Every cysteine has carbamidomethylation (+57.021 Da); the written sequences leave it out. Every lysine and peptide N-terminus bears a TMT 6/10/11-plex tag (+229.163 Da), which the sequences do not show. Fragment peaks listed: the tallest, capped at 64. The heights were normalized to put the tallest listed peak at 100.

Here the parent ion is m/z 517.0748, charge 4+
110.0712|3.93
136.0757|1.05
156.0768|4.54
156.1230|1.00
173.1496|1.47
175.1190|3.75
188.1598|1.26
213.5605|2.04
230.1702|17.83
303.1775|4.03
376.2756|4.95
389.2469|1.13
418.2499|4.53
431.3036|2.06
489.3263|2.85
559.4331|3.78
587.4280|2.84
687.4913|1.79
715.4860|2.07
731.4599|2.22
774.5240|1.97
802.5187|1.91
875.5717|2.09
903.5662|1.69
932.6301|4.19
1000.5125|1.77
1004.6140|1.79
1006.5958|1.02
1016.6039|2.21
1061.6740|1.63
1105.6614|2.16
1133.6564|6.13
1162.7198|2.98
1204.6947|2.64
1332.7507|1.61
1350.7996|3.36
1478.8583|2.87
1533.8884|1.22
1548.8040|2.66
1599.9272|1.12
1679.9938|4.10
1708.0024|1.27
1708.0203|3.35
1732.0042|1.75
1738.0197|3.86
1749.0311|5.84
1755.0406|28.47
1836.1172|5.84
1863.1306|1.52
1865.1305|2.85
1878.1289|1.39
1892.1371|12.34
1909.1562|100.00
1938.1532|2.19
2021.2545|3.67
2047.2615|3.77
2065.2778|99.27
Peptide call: KQSTTEAQKK
Chance of being right: 90%
Other candidates: none close
Molecular formula: C79[13C]16H165N19[15N]4O26 | Share of listed intensity explained: 43% | Bonds covered: 9 of 9 | Protein match: Nuclear mitotic apparatus protein 1 (NUMA1, Q14980) | Residues: 2024-2033 | Observed mass: 2064.270 Da
Peak identities:
376.2756,y1
431.3036,y3++
932.6301,y4
1061.6740,y5
1162.7198,y6
1350.7996,y8
1478.8583,y9
587.4280,b1
715.4860,b2
802.5187,b3
903.5662,b4
1004.6140,b5
1133.6564,b6
1204.6947,b7
1332.7507,b8
559.4331,a1
687.4913,a2
774.5240,a3
875.5717,a4
1105.6614,a6
2065.2778,prec
230.1702,cleaved tag

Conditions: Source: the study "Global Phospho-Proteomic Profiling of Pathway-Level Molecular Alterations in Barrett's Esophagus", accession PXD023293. Source species: Homo sapiens. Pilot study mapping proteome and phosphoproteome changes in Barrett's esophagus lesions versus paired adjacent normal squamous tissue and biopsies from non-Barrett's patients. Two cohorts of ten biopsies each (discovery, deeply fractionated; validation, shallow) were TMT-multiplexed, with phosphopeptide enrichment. Sample details: material: esophageal biopsy; multiplexed: Barrett's esophagus, paired adjacent normal and non-Barrett's control biopsies. Digestion protease: trypsin. Instrument: Q Exactive HF-X. Fragment m/z values are singly charged equivalents where a charge could be assigned, and as recorded otherwise.